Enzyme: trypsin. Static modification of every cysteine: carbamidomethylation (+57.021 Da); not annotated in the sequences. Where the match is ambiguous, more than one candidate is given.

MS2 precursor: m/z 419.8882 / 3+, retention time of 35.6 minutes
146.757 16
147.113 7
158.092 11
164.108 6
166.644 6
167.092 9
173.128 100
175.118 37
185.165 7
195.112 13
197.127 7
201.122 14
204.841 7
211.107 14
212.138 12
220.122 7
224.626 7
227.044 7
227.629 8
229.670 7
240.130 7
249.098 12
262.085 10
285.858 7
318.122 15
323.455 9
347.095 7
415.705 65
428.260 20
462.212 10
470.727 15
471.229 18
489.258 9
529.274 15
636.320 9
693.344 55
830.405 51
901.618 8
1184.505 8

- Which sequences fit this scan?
  SLVQHGFWQR (confidence 0.99)

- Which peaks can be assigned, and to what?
  175.118: y1, 489.258: y3, 636.320: y4, 693.344: y5, 830.405: y6, 415.705: y6++, 529.274: y8++, 201.122: b2, 158.092: y1-NH3, 173.128: a2, 462.212: internal FWQ

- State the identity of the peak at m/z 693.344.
  For m/z 693.344, the assignment is y5: the last 5 residues (GFWQR), charge 1+.

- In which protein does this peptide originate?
  Uncharacterized protein (C24_LOCUS7997, A0A5S9WZ03), residues 2720 to 2729 (shared; other genes: 4).